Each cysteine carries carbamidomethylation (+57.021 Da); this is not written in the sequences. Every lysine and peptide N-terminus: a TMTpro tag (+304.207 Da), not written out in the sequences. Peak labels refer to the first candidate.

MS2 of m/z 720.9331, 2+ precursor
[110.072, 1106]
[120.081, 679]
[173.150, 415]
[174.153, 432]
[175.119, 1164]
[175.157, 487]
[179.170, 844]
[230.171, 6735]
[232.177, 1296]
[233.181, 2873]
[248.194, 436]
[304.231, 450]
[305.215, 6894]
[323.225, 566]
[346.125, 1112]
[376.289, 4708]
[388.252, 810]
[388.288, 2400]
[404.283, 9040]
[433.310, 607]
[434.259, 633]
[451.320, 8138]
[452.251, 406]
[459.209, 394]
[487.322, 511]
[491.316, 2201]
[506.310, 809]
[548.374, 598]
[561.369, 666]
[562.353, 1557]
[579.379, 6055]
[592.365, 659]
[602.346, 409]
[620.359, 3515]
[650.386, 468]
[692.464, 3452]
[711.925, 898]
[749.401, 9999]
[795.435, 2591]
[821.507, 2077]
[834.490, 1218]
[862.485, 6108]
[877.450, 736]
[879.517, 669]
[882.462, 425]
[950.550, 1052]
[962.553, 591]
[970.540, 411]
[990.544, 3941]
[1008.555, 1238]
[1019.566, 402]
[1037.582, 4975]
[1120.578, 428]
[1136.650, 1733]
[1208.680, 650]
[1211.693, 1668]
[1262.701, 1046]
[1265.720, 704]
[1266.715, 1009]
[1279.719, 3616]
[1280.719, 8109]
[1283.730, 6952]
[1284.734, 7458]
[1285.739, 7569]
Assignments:
749.401  b_4
404.283  b_1
451.320  y_1
305.215  whole tag
862.485  b_5
579.379  y_2
1037.582  y_6
376.289  a_1
990.544  b_6
620.359  b_3
692.464  y_3
491.316  b_2
821.507  y_4
562.353  y_2-NH3
834.490  a_5
346.125  internal SEE
950.550  y_5
711.925  precursor-H2O++
561.369  y_2-H2O
592.365  a_3
433.310  y_1-H2O
962.553  a_6
602.346  b_3-H2O
1019.566  y_6-H2O
459.209  internal SEEI
Proposed peptide: VSEEIQK [confident, 99%]
Molecular formula: C51[13C]14H111N11[15N]4O20
Theoretical neutral mass: 1439.8481 Da
Backbone bonds with an ion: 6 of 6
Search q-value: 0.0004
Protein match: Intermembrane lipid transfer protein VPS13C (VPS13C, Q709C8)
Taxon: Homo sapiens

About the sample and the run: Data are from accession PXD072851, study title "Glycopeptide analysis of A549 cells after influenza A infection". The sample: organism: Homo sapiens; influenza A virus; strain: A549; material: cells; fraction: F13. Proteins were cut into peptides with trypsin. Fragmentation was done with HCD.